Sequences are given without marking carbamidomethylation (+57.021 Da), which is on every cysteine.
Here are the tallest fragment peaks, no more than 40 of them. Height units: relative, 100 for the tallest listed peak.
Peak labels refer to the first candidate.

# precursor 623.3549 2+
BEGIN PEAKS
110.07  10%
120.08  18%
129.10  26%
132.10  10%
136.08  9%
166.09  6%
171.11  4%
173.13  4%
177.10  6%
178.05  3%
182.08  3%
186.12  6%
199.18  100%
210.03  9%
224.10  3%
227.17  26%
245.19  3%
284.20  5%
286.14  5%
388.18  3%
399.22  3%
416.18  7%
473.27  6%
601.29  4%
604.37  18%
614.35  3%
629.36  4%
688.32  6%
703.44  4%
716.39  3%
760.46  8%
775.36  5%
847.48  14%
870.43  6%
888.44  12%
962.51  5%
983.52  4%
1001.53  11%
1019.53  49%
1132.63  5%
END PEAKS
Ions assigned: 132.10 y1, 245.19 y2, 604.37 y6, 703.44 y7, 760.46 y8, 847.48 y9, 962.51 y10, 1019.53 y11, 1132.63 y12, 227.17 b2, 284.20 b3, 399.22 b4, 1001.53 b11, 199.18 a2, 614.35 p-H2O++, 171.11 internal-IG, 186.12 internal-GK, 286.14 internal-IGD
Possible peptides:
  IIGDSGVGKSSLL 99%
Molecular formula: C54H96N14O19
Theoretical neutral mass: 1244.6976 Da
Protein match: Ras-related protein Rab-35 (RAB35, Q15286)
Location: 13-25
Organism: Homo sapiens
Precursor neutral mass: 1244.695 Da

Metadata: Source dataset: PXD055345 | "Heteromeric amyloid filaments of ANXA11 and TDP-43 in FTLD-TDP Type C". Sample species: Homo sapiens. Experimental condition: material: prefrontal cortex, sarkosyl-insoluble filament extract; clinical group: FTLD-TDP type C; extract: sarkosyl-insoluble, chymotrypsin digest; fraction: 4. The digesting enzyme was chymotrypsin. Fragment spectra were generated by HCD and measured on Q Exactive Plus.